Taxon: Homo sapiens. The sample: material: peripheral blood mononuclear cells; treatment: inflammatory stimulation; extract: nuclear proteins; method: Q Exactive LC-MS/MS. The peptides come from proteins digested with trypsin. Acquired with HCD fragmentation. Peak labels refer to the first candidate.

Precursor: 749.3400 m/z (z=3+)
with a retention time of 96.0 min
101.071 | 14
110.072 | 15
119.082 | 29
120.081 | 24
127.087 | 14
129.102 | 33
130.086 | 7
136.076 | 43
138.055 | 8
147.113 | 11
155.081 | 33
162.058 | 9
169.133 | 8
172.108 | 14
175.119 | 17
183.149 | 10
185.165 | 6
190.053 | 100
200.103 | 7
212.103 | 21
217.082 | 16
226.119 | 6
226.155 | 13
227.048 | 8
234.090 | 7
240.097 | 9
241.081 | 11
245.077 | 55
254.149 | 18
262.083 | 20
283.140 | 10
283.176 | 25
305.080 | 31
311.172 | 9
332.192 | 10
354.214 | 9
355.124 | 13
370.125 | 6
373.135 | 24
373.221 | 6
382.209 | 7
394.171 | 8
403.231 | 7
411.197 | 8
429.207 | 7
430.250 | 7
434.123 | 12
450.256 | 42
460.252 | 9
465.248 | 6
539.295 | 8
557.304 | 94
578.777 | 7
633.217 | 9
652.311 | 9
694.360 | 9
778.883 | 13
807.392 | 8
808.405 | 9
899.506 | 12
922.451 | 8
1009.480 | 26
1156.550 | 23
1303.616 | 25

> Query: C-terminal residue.
Lysine, K.

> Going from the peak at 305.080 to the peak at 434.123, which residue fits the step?
Observed 129.043, residue mass 129.043, matched to glutamate (E).

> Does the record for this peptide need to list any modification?
Yes. Present: acetylation on the N-terminus and oxidation on M1.

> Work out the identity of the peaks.
101.071  imm Q
110.072  imm H
120.081  imm F
127.087  internal GP-CO
129.102  y1-H2O+
130.086  y1-NH3+
147.113  y1+
155.081  internal GP
162.058  a1+
172.108  internal QA-CO
190.053  b1+
200.103  internal QA
212.103  internal GPG
217.082  internal DE-CO
226.119  internal AGP
241.081  b2-CH4SO+
245.077  internal DE
254.149  internal PGV
283.140  internal AGPG
305.080  b2+
311.172  internal GPGV
332.192  y4+
355.124  internal DEQ-H2O
370.125  b3-CH4SO+
373.135  internal DEQ
403.231  y5+
411.197  internal PGAGGA
434.123  b3+
460.252  y6+
557.304  y7+
578.777  y12++
633.217  b5+
652.311  y13++
694.360  y8+
778.883  y16++
807.392  y17++
808.405  y9+
922.451  y10+
1009.480  y11+
1156.550  y12+
1303.616  y13+

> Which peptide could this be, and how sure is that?
1) (ac)-M(ox)DEQAGPGVFFSNNHPGAGGAK | confident, 99%

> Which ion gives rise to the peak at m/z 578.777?
The signal at m/z 578.777 corresponds to y12++, namely the last 12 residues (FSNNHPGAGGAK), charge 2+.

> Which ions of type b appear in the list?
b1, b2, b3 and b5.

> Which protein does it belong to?
Striatin (STRN, O43815), residues 1 to 22.